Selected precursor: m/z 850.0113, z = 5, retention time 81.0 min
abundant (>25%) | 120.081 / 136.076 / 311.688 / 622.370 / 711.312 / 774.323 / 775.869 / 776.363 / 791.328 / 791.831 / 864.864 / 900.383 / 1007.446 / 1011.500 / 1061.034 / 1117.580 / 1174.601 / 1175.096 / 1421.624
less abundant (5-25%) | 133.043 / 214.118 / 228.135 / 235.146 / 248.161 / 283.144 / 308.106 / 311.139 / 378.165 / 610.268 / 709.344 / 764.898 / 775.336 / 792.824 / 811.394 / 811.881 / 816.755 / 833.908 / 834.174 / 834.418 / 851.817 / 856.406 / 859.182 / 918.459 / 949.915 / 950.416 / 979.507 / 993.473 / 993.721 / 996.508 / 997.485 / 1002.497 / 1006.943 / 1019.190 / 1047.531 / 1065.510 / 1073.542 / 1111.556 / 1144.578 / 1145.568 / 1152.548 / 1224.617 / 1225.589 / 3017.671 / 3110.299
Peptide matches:
1. IYDVQHANLAGTLSGHASWVLNVAFC[Carbamidomethyl]PDDTHFVSSSSDK 0.90
PTMs: carbamidomethylation on C26
Formula: C187H277N51O61S
Calculated monoisotopic mass: 4244.9862 Da
Mass error: +8.0 ppm
Matched intensity: 59%
Bond coverage: 13 of 38
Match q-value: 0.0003
Protein's organism: Mus musculus
Assignments: {"immonium F": 120.081, "immonium C(cam)": 133.043, "immonium Y": 136.076, "NV internal": 214.118, "VQ internal": 228.135, "FC[Carbamidomethyl] internal": 308.106, "YDV internal": 378.165, "y6": 610.268, "y7": 709.344, "y13 2+": 711.312, "y14 2+": 791.328, "y14 2+ isotope": 791.831, "y8": 856.406, "y15 2+": 864.864, "y16 2+": 900.383, "b18 2+": 918.459, "y17 2+": 949.915, "y17 2+ isotope": 950.416, "y9": 993.473, "b19-H2O 2+": 1002.497, "y18 2+": 1006.943, "y18 2+ isotope": 1007.446, "b19 2+": 1011.500, "b20 2+": 1061.034, "b21 2+": 1117.580, "b22 2+": 1174.601, "b22 2+ isotope": 1175.096, "y13": 1421.624}

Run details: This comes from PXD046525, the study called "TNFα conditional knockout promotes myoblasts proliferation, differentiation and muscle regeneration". Origin (species): Mus musculus. The digestion used trypsin. Measured on Orbitrap Exploris 480 (HCD).